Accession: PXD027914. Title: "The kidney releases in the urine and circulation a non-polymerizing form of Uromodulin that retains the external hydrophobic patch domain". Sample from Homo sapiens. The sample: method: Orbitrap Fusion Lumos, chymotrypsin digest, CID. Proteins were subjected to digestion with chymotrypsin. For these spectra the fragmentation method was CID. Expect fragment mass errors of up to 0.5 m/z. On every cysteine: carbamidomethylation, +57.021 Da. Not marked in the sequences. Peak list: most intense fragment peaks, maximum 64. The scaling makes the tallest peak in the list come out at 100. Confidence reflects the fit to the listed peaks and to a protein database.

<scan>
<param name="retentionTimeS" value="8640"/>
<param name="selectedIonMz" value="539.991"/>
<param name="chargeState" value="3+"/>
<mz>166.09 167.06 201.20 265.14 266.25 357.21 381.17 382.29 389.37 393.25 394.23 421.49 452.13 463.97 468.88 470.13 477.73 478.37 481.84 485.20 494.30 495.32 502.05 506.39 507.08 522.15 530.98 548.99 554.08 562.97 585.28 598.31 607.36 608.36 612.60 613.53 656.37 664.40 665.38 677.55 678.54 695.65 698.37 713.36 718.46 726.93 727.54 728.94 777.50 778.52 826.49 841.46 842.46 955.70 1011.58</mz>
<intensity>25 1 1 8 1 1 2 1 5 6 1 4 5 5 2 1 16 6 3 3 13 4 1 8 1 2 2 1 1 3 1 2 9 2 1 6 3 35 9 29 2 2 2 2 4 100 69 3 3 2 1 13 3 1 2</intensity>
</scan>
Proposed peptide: DLKSVLGQLGITKVF 90%
PTMs: none
Elemental formula: C75H128N18O21
Cleavages seen: 10 of 14
Precursor neutral mass: 1616.951 Da
Marked peaks: y1 (166.09); y2 (265.14); y3 (393.25); y4 (494.30); y5 (607.36); y6 (664.40); y7 (777.50); y7++ (389.37); y9++ (481.84); y13++ (695.65); b6 (656.37); b7 (713.36); b8 (841.46); b8++ (421.49); b9++ (477.73); b10 (1011.58); b10++ (506.39); b11++ (562.97); b12++ (613.53); b13++ (677.55); b14++ (726.93); b9-H2O++ (468.88); y3 isotope (394.23); y4 isotope (495.32); y5 isotope (608.36); y6 isotope (665.38); y7 isotope (778.52); b8 isotope (842.46)